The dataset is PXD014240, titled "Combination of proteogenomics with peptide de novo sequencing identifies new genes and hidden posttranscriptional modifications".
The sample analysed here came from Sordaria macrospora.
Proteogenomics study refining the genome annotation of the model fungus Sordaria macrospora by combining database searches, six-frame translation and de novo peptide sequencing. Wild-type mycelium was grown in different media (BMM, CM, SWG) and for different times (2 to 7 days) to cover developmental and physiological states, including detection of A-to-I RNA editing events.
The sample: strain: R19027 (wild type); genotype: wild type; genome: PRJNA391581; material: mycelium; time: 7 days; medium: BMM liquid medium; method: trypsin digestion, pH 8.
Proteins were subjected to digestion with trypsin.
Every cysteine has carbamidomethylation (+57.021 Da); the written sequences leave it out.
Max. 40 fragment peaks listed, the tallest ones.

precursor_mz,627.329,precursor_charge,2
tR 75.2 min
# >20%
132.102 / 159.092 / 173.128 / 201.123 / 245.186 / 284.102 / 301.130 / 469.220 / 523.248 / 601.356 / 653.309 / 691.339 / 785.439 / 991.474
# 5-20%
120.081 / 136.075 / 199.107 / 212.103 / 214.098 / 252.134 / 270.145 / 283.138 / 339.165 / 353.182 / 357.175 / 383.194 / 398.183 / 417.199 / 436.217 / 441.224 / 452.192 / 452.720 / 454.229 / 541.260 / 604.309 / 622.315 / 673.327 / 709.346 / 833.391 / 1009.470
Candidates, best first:
- WNPAPSPTASLL (0.99)
Mods: none | Monoisotopic mass: 1252.6452 Da | From protein: Nucleoporin Nup159/Nup146 N-terminal domain-containing protein (SMACR_04904, A0A8S8ZPS7) | Location: 46-57 | Observed mass: 1252.643 Da | Cleavage: one end was not made by the enzyme | Stretches of unproven order: W1-N2, P5-S6, P7-S10
Peaks accounted for: 132.102 y1 +L; 245.186 y2 +L; 601.356 y6; 785.439 y8 +PS; 301.130 b2 +WN; 398.183 b3 +P; 469.220 b4 +A; 653.309 b6 +PS; 1009.470 b10; 284.102 b2-NH3; 452.192 b4-NH3; 833.391 b8-H2O; 991.474 b10-H2O; 441.224 a4; 173.128 int(SL-CO); 199.107 int(PT); 201.123 int(SL); 212.103 int(NP); 252.134 int(PTA-H2O); 270.145 int(PTA); 283.138 int(NPA); 353.182 int(PAPS); 357.175 int(SPTA); 383.194 int(PSPT); 454.229 int(PSPTA); 541.260 int(PSPTAS); 159.092 Imm-W